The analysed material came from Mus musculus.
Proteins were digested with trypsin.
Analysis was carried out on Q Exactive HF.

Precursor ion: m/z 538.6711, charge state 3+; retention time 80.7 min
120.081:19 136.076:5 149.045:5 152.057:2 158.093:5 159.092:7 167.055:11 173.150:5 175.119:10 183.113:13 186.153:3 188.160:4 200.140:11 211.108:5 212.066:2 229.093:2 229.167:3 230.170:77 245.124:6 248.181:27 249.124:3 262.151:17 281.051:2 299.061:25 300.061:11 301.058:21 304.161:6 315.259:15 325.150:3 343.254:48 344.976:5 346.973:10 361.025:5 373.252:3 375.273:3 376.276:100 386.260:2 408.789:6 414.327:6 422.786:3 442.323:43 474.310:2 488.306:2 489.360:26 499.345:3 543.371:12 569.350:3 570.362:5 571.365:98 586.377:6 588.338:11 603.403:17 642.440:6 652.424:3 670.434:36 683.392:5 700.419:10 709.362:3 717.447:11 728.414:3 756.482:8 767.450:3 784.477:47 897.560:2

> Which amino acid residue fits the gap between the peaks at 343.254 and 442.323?
The gap is 99.069, which matches valine (V), residue mass 99.068.

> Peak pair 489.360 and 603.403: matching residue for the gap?
Gap of 114.043 observed, consistent with residue mass 114.043 for asparagine (N).

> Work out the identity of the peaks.
376.28 (y_1), 489.36 (y_2), 603.40 (y_3), 717.45 (y_4), 343.25 (b_1), 442.32 (b_2), 571.37 (b_3), 670.43 (b_4), 784.48 (b_5), 897.56 (b_6), 586.38 (y_3-NH3), 700.42 (y_4-NH3), 652.42 (b_4-H2O), 767.45 (b_5-NH3), 315.26 (a_1), 414.33 (a_2), 543.37 (a_3), 642.44 (a_4), 756.48 (a_5), 229.09 (int. NN), 230.17 (intact tag)

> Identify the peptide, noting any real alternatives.
(tmt)-LVEVNLNNIK(tmt) - near certain, 99%

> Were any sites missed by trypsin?
None were missed.